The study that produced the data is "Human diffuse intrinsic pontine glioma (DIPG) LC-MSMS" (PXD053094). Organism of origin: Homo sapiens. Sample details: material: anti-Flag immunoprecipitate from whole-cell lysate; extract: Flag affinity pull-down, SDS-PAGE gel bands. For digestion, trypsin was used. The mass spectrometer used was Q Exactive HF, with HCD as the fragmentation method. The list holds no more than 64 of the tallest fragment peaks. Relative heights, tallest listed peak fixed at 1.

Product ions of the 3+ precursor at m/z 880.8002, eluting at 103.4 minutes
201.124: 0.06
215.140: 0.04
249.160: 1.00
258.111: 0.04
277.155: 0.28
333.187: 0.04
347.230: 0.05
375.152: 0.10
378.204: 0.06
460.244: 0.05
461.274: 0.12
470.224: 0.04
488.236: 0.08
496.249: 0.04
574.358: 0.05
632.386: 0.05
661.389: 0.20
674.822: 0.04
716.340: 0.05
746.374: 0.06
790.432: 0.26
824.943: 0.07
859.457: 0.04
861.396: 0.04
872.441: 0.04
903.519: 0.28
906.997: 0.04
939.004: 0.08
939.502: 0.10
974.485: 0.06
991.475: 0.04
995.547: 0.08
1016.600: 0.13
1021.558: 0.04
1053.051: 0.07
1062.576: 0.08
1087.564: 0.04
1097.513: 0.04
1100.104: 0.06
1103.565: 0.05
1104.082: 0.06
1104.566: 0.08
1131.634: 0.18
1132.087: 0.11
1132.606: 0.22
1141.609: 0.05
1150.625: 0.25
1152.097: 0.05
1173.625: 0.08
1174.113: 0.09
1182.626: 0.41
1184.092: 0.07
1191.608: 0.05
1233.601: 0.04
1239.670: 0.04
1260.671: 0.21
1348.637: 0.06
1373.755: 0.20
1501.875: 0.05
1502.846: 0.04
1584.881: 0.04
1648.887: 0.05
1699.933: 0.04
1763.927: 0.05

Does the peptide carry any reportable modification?
Yes. On the peptide: oxidation on M10.

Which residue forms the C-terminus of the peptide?
It is lysine (K).

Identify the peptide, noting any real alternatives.
#1 YITGTDILDM(ox)KLEDILESINSIK (confidence 0.99)

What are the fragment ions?
347.23 [y3 +SIK], 461.27 [y4 +N], 574.36 [y5 +I], 661.39 [y6 +S], 790.43 [y7 +E], 903.52 [y8 +L], 1016.60 [y9 +I], 1131.63 [y10 +D], 1260.67 [y11 +E], 1373.76 [y12 +L], 1648.89 [y14 +M(ox)K], 824.94 [y14++], 1763.93 [y15 +D], 939.00 [y16++ +L], 995.55 [y17++ +I], 1053.05 [y18++ +D], 1132.09 [y20++ +GT], 1182.63 [y21++ +T], 277.16 [b2 +YI], 378.20 [b3 +T], 1584.88 [y14-CH4SO], 1150.63 [y21-CH4SO++], 1173.63 [y21-H2O++], 1174.11 [y21-NH3++], 746.37 [b7-H2O], 859.46 [b8-H2O], 974.49 [b9-H2O], 249.16 [a2], 201.12 [int(SI)], 215.14 [int(IT)], 375.15 [int(TGTD)], 939.50 [y16++ isotope]